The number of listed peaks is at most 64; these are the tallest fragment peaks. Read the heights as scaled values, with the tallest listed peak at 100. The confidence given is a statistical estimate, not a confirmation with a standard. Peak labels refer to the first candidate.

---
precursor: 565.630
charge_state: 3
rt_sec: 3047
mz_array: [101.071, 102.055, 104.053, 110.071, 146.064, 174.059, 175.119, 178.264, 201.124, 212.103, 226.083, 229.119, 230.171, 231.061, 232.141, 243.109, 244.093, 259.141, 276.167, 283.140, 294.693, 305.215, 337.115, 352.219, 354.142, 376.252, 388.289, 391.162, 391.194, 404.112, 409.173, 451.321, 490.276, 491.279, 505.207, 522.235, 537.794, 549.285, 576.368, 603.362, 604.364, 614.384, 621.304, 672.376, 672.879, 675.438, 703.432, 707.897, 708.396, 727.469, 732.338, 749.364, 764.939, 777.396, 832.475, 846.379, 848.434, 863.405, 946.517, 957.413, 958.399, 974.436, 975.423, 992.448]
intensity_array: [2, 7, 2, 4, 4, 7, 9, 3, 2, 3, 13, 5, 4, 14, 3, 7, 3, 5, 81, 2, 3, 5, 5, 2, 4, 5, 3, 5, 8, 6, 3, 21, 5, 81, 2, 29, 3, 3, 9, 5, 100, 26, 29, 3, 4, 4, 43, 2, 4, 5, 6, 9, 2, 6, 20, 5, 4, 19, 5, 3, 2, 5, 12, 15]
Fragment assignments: 604.364 b3; 276.167 y2; 491.279 b2; 703.432 b4; 522.235 y4; 621.304 y5; 832.475 b5; 863.405 y7; 992.448 y8; 226.083 int. EN-H2O; 975.423 y8-NH3; 576.368 a3; 749.364 y6; 175.119 y1; 391.194 y3; 102.055 E immonium; 243.109 int. NQ; 732.338 y6-NH3; 846.379 y7-NH3; 376.252 b1; 974.436 y8-H2O; 229.119 int. DI; 305.215 tag ion; 259.141 y2-NH3; 946.517 b6; 675.438 a4; 244.093 int. EN; 505.207 y4-NH3; 201.124 int. DI-CO; 104.053 M immonium; 101.071 Q immonium
Match: [TMTpro]-ADIVENQVMDTR (0.99)
Modifications: a TMTpro tag on the N-terminus; Chemical formula: C64[13C]7H120N18[15N]2O25S; Calculated monoisotopic mass: 1693.8630 Da; Organism: Mus musculus; Measured neutral mass: 1693.868 Da; Stretches of unproven order: none

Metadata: The specimen is from Mus musculus. Conditions of this sample: material: heart. For digestion, trypsin was used. Recorded with HCD fragmentation (instrument: Orbitrap Fusion Lumos).